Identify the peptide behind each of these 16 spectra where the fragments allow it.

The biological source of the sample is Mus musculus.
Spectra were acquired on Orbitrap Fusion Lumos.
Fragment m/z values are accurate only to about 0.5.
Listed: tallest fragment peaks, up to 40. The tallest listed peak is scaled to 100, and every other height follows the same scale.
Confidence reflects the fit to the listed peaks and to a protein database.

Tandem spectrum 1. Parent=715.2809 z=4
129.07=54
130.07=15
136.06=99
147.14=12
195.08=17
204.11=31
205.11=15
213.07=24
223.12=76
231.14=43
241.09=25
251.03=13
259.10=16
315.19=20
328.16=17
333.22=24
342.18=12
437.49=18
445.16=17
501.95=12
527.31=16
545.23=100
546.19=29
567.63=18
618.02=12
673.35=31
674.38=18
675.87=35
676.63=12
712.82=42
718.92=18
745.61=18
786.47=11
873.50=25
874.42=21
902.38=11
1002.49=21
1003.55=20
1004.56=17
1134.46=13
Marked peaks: 147.14 -> y1 +K; 204.11 -> y2 +G; 333.22 -> y3 +E; 545.23 -> y5 +PD; 673.35 -> y6 +K; 786.47 -> y7 +L; 873.50 -> y8 +S; 1002.49 -> y9 +E; 501.95 -> y9++; 618.02 -> y11++ +TM; 259.10 -> b2 +EE; 712.82 -> b11++; 129.07 -> y1-H2O; 315.19 -> y3-H2O; 527.31 -> y5-H2O; 241.09 -> b2-H2O; 231.14 -> a2; 567.63 -> y15+++ or y10++; 136.06 -> immonium Y; 546.19 -> y5 isotope
ID: EESYES[Phospho]S[Phospho]GEHESLTMESLKPDEGK (outside chance, 20%) / EES[Phospho]YES[Phospho]SGEHESLTMESLKPDEGK (outside chance, 20%) / EES[Phospho]YESS[Phospho]GEHESLTMESLKPDEGK (outside chance, 15%) / EESYES[Phospho]SGEHES[Phospho]LTMESLKPDEGK (outside chance, 15%)
Measured neutral mass: 2857.094 Da

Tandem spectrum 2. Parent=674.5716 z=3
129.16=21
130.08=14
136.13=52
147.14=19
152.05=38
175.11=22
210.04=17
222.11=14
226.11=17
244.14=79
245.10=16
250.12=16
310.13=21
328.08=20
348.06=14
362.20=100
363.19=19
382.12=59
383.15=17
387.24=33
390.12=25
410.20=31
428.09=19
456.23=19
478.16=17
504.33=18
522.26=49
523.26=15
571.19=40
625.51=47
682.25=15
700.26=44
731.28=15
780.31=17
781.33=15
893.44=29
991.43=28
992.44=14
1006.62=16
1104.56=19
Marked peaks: none
ID: unidentified
Measured neutral mass: 2020.693 Da

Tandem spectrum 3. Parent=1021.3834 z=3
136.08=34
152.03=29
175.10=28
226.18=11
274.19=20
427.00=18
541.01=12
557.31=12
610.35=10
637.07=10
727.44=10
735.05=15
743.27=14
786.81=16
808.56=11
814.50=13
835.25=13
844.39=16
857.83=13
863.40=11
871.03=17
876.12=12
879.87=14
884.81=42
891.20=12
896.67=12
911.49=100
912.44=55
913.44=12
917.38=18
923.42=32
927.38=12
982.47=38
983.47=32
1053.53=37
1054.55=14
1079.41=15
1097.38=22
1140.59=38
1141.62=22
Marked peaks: none
ID: unidentified
Measured neutral mass: 3061.128 Da

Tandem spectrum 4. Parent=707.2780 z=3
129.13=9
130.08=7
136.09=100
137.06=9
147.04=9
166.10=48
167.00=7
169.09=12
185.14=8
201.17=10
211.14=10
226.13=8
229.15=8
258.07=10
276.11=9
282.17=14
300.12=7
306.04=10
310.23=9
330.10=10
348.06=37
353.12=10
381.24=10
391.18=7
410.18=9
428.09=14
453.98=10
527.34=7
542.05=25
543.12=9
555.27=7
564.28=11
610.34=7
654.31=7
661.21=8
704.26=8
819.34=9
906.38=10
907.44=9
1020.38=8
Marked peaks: 147.04 -> y1 +K; 276.11 -> y2 +E; 391.18 -> y3 +D; 169.09 -> b2 +AP; 282.17 -> b3 +L; 381.24 -> b4 +V; 654.31 -> b7 +ASD; 129.13 -> y1-H2O; 258.07 -> y2-H2O; 704.26 -> y6-H3PO4; 819.34 -> y7-H3PO4; 410.18 -> y7-H3PO4++; 906.38 -> y8-H3PO4; 1020.38 -> y10-H3PO4
ID: APLVASDSSSSGGSDS[Phospho]EDDEK (probable, 85%) / APLVASDSSSSGGS[Phospho]DSEDDEK (outside chance, 5%)
Formula: C79H127N22O44P | Precursor mass error: +0.4 ppm | Protein's organism: Mus musculus | Measured neutral mass: 2118.812 Da

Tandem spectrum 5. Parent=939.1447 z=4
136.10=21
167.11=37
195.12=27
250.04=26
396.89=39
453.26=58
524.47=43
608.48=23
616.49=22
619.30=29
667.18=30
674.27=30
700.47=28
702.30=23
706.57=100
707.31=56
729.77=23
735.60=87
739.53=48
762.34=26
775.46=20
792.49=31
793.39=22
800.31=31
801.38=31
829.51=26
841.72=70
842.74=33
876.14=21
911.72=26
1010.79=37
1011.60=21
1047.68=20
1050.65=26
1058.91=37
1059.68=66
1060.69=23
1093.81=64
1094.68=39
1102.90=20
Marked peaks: none
ID: no peptide assigned
Measured neutral mass: 3752.550 Da

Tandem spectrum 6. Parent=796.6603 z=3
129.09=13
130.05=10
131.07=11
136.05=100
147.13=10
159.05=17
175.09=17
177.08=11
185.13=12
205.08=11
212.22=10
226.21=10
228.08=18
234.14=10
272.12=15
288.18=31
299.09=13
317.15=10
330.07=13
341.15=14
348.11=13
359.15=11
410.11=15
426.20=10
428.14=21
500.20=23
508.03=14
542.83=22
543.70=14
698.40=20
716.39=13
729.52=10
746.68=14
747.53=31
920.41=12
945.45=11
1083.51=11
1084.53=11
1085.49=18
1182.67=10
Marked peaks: none
ID: no confident match
Measured neutral mass: 2386.959 Da

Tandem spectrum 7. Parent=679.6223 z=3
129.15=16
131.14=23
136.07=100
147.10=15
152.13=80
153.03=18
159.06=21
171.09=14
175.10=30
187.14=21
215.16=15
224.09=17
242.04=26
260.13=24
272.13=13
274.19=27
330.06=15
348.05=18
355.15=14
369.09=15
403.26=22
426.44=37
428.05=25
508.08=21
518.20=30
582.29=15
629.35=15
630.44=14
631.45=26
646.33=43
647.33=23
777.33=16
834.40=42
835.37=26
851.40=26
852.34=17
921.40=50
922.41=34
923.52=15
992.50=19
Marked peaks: 175.10 -> y1 +R; 274.19 -> y2 +V; 403.26 -> y3 +E; 518.20 -> y4 +D; 646.33 -> y5 +Q; 834.40 -> y7 +GM; 921.40 -> y8 +S; 992.50 -> y9 +A; 159.06 -> b2 +SA; 260.13 -> b3 +T; 187.14 -> b4++ +L; 629.35 -> y5-NH3; 242.04 -> b3-H2O; 355.15 -> b4-H2O; 777.33 -> y6 or b8; 835.37 -> y7 isotope; 922.41 -> y8 isotope
ID: SATLSSTES[Phospho]TASGMQDEVR (outside chance, 25%) / SATLSS[Phospho]TESTASGMQDEVR (outside chance, 25%) / SATLSST[Phospho]ESTASGMQDEVR (outside chance, 20%) / SATLS[Phospho]STESTASGMQDEVR (outside chance, 20%)
Protein's organism: Mus musculus | Measured neutral mass: 2035.845 Da

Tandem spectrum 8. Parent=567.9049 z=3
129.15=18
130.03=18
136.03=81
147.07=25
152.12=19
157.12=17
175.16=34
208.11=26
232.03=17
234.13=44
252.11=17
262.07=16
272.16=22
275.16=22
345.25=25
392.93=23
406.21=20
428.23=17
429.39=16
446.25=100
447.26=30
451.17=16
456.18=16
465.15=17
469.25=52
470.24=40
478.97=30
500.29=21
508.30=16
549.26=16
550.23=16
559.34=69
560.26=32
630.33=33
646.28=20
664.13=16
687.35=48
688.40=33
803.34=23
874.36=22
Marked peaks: 175.16 -> y1 +R; 232.03 -> y2 +G; 345.25 -> y3 +L; 446.25 -> y4 +T; 559.34 -> y5 +L; 630.33 -> y6 +A; 687.35 -> y7 +G; 392.93 -> y8++ +P; 664.13 -> b6; 508.30 -> b9++ +SS[Phospho]P; 157.12 -> y1-H2O; 428.23 -> y4-H2O; 646.28 -> b6-H2O; 447.26 -> y4 isotope; 560.26 -> y5 isotope
ID: GS[Phospho]HSQSSS[Phospho]PGALTLGR (outside chance, 30%) / GSHS[Phospho]QSSS[Phospho]PGALTLGR (outside chance, 30%) / GSHS[Phospho]QSS[Phospho]SPGALTLGR (outside chance, 10%) / GS[Phospho]HSQSS[Phospho]SPGALTLGR (outside chance, 10%)
Measured neutral mass: 1700.693 Da

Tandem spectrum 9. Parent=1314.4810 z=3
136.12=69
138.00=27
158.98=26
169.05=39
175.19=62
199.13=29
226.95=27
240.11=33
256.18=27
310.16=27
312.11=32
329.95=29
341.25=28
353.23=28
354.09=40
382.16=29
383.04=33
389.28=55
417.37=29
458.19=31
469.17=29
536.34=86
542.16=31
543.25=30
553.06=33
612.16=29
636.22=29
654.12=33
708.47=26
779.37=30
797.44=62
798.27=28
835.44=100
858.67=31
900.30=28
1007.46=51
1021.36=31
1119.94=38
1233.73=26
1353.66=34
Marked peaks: none
ID: unknown
Measured neutral mass: 3940.421 Da

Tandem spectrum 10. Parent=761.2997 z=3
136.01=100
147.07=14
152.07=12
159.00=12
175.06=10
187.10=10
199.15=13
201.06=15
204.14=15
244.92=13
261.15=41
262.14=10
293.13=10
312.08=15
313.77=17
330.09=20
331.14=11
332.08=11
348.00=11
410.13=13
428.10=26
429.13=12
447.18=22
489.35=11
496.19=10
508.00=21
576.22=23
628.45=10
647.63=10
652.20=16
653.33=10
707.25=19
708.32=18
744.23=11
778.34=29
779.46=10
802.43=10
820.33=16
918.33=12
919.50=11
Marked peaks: 147.07 -> y1 +K; 204.14 -> y2 +G; 261.15 -> y3 +G; 447.18 -> y4 +W; 576.22 -> y5 +E; 707.25 -> y6 +M; 778.34 -> y7 +A; 187.10 -> y2-NH3; 496.19 -> b5-H3PO4; 918.33 -> b9-H3PO4 or b16++; 159.00 -> immonium W; 779.46 -> y7 isotope
ID: S[Phospho]PESLSS[Phospho]PAMEDLAMEWGGK (outside chance, 35%) / S[Phospho]PESLS[Phospho]SPAMEDLAMEWGGK (outside chance, 15%) / SPESLS[Phospho]S[Phospho]PAMEDLAMEWGGK (outside chance, 15%) / SPES[Phospho]LSS[Phospho]PAMEDLAMEWGGK (outside chance, 10%)
Measured neutral mass: 2280.877 Da

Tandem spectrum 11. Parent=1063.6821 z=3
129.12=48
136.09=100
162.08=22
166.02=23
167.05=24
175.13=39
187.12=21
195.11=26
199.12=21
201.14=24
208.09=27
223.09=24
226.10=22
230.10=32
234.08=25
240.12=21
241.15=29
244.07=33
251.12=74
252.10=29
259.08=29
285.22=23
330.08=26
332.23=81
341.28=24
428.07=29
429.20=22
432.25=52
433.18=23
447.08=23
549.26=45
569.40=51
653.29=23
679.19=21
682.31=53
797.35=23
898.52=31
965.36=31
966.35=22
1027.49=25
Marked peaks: none
ID: unidentified
Measured neutral mass: 3188.024 Da

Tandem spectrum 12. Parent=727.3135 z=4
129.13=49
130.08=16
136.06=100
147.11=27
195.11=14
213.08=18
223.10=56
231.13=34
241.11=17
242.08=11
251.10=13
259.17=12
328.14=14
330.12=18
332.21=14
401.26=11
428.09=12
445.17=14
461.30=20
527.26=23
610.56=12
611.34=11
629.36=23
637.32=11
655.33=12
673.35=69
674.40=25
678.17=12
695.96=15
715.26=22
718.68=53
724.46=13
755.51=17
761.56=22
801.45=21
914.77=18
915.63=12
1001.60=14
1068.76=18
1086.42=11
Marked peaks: none
ID: none found
Measured neutral mass: 2905.225 Da

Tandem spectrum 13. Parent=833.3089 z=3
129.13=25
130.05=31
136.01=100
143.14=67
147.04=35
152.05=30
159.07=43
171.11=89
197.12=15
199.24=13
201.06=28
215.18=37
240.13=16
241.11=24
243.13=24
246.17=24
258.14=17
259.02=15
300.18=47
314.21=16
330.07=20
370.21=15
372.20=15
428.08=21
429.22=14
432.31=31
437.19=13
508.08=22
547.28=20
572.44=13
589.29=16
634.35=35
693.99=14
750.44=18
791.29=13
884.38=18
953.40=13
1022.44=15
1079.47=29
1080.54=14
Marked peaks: none
ID: none found
Measured neutral mass: 2496.905 Da

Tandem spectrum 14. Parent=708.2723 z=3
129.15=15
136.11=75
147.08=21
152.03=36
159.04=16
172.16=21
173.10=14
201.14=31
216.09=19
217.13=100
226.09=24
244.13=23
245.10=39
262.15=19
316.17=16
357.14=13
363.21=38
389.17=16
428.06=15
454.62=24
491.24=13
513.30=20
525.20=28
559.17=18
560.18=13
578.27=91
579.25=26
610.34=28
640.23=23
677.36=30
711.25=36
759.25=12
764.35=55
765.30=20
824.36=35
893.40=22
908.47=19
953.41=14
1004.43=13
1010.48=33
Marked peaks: 147.08 -> y1 +K; 262.15 -> y2 +D; 363.21 -> y3 +T; 491.24 -> y4 +Q; 578.27 -> y5 +S; 677.36 -> y6 +V; 764.35 -> y7 +S; 893.40 -> y8 +E; 245.10 -> b2 +ML; 316.17 -> b3 +A; 129.15 -> y1-H2O; 244.13 -> y2-H2O; 1004.43 -> y9-H2O; 217.13 -> a2; 579.25 -> y5 isotope; 765.30 -> y7 isotope
ID: MLAESDDS[Phospho]GDEESVSQTDK (uncertain, 50%) / MLAES[Phospho]DDSGDEESVSQTDK (uncertain, 50%)
Protein's organism: Mus musculus | Measured neutral mass: 2121.795 Da

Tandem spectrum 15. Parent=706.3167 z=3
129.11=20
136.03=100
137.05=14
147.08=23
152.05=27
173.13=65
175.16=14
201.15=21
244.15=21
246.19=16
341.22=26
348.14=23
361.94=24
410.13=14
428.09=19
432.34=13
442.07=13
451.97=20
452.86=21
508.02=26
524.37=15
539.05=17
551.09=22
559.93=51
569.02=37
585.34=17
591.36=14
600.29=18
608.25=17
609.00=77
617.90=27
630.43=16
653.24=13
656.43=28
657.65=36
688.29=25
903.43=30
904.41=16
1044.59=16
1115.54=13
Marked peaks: none
ID: no peptide assigned
Measured neutral mass: 2115.928 Da

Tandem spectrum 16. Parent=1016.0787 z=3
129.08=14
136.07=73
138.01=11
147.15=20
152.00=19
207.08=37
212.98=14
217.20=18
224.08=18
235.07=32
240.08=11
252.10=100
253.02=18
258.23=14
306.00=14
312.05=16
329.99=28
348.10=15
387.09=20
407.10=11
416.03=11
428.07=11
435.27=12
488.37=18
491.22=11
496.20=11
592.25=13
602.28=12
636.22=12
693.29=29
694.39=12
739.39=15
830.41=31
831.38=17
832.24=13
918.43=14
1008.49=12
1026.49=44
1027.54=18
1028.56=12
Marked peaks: none
ID: unassigned
Measured neutral mass: 3045.214 Da